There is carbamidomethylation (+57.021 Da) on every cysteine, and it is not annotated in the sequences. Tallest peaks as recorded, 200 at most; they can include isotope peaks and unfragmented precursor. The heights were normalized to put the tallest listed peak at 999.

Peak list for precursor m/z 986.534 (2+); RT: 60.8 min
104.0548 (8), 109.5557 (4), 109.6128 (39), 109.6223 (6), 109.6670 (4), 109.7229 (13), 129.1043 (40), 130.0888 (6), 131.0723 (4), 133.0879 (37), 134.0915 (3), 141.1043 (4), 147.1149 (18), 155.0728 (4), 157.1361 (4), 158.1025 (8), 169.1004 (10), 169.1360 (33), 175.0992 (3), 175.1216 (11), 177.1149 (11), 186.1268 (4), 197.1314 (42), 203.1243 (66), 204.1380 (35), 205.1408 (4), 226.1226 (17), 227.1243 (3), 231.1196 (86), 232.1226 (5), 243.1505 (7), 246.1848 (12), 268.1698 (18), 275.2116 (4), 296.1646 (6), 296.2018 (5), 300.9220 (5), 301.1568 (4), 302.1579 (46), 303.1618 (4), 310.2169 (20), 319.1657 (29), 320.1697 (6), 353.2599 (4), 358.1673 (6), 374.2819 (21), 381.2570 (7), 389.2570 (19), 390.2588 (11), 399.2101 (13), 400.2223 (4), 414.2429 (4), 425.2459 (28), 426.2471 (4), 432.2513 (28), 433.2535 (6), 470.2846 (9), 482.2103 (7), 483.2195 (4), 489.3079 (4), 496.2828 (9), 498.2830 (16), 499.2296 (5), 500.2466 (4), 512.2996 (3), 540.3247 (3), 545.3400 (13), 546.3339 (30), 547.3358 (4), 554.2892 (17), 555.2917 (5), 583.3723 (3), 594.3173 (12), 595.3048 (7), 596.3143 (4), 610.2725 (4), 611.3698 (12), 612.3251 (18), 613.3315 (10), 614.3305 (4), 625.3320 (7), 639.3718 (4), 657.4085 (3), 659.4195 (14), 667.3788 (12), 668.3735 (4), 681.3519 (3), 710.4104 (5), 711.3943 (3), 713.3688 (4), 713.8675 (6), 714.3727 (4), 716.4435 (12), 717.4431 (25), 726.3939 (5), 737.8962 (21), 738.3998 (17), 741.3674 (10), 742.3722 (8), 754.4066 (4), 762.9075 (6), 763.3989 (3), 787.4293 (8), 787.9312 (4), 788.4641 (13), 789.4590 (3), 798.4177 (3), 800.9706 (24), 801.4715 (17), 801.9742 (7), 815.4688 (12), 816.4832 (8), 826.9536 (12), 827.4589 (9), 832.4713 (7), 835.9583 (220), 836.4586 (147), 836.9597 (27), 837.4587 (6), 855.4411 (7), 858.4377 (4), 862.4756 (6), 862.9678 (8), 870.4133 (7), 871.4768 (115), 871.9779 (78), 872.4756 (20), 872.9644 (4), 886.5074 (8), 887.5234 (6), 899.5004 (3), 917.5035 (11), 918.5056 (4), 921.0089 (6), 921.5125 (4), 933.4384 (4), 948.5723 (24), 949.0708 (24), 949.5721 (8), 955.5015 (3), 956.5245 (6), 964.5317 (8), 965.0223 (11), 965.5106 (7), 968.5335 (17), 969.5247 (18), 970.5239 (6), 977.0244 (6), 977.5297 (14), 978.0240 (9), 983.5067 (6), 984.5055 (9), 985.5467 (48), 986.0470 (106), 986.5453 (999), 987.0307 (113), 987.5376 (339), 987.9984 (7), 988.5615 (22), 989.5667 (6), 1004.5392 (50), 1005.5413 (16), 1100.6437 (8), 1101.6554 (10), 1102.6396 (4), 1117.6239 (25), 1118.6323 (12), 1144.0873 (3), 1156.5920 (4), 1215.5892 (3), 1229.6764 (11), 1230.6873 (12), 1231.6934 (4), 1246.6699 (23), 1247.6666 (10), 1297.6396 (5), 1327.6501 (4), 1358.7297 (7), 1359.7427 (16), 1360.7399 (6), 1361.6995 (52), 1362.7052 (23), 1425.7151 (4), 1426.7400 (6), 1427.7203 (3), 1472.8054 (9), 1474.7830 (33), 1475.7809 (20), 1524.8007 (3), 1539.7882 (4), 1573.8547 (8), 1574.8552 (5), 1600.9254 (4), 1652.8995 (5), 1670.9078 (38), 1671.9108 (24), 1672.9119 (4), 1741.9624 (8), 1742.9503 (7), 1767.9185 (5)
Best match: MVAPVLDEISEELGDKVK
Match confidence: 99%
Mods: none
Elemental formula: C86H146N20O30S
Source protein: Thioredoxin (trxA, A0A1D2K295)
Position in protein: 35-52
Measured neutral mass: 1971.053 Da
Assigned peaks: 104.0548 M immonium; 129.1043 y1-H2O; 130.0888 y1-NH3; 141.1043 int(AP-CO); 147.1149 y1; 169.1004 int(AP); 169.1360 int(PV-CO); 197.1314 int(PV); 203.1243 a2; 231.1196 b2; 232.1226 b2 13C; 246.1848 y2; 268.1698 int(VAP); 301.1568 int(GDK); 302.1579 b3; 303.1618 b3 13C; 310.2169 int(PVL); 358.1673 int(LDE); 374.2819 y3; 381.2570 int(APVL); 399.2101 b4; 400.2223 int(GDKV); 414.2429 int(LGDK); 425.2459 int(PVLD); 426.2471 int(PVLD) 13C; 470.2846 a5; 489.3079 y4; 498.2830 b5; 546.3339 y5; 547.3358 y5 13C; 554.2892 int(PVLDE); 555.2917 int(PVLDE) 13C; 583.3723 a6; 611.3698 b6; 659.4195 y6; 667.3788 int(PVLDEI); 681.3519 y12++; 726.3939 b7; 737.8962 y13++; 738.3998 y13++ 13C; 787.4293 y14++; 787.9312 y14++ 13C; 788.4641 y7; 826.9536 y15-H2O++; 827.4589 y15-H2O++ 13C; 835.9583 y15++; 836.4586 y15++ 13C; 836.9597 y15++ 13C2; 837.4587 y15++ 13C3; 855.4411 b8; 862.4756 y16-H2O++; 862.9678 y16-NH3++; 871.4768 y16++; 871.9779 y16++ 13C; 872.4756 y16++ 13C2; 899.5004 y8-H2O; 917.5035 y8; 918.5056 y8 13C; 921.0089 y17++; 921.5125 y17++ 13C; 968.5335 b9; 977.5297 precursor-H2O++; 978.0240 precursor-H2O++ 13C; 1004.5392 y9; 1005.5413 y9 13C; 1117.6239 y10; 1118.6323 y10 13C; 1246.6699 y11; 1247.6666 y11 13C; 1361.6995 y12; 1362.7052 y12 13C; 1426.7400 b13; 1474.7830 y13; 1475.7809 y13 13C; 1573.8547 y14; 1574.8552 y14 13C; 1652.8995 y15-H2O; 1670.9078 y15; 1671.9108 y15 13C; 1672.9119 y15 13C2; 1741.9624 y16

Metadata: Recorded for this sample: material: bacterial cells; medium: meat simulation medium; time: exponential growth phase. Digestion: trypsin. The mass spectrometer used was Q Exactive HF-X, with HCD as the fragmentation method.